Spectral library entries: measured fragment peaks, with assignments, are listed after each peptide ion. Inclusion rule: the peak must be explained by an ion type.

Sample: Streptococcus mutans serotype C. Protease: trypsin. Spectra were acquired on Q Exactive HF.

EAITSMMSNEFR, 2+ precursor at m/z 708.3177
• 1102.464 / 100% = y9
• 1001.415 / 76% = y8
• 201.087 / 56% = b2
• 783.343 / 53% = y6
• 914.383 / 43% = y7
• 652.304 / 38% = y5
• 173.092 / 28% = a2
• 322.186 / 21% = y2
• 183.076 / 14% = b2-H2O
• 215.139 / 12% = internal IT
• 397.207 / 12% = b4-H2O
• 1215.549 / 12% = y10
• 175.119 / 11% = y1
• 565.273 / 9% = y4
• 314.169 / 8% = b3
• 296.159 / 7% = b3-H2O
• 187.144 / 6% = internal IT-CO
• 1084.456 / 6% = y9-H2O
• 286.177 / 6% = a3
• 984.391 / 5% = y8-NH3
• 983.399 / 5% = y8-H2O
• 104.053 / 5% = imm M
Match probability: 0.99

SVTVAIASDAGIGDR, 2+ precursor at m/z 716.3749
• 861.406 / 100% = y9
• 1045.527 / 85% = y11
• 974.486 / 76% = y10
• 270.143 / 59% = b3-H2O
• 790.365 / 54% = y8
• 588.308 / 53% = y6
• 159.113 / 41% = a2
• 369.215 / 32% = b4-H2O
• 187.108 / 27% = b2
• 288.156 / 26% = b3
• 201.124 / 26% = internal VT
• 175.119 / 26% = y1
• 173.130 / 24% = internal VT-CO
• 1144.588 / 23% = y12
• 272.160 / 22% = internal TVA
• 440.248 / 12% = b5-H2O
• 703.333 / 11% = y7
• 517.266 / 9% = y5
• 1245.631 / 8% = y13
• 183.114 / 7% = internal VT-H2O
• 347.169 / 7% = y3
• 171.113 / 7% = internal VA
Match probability: 0.99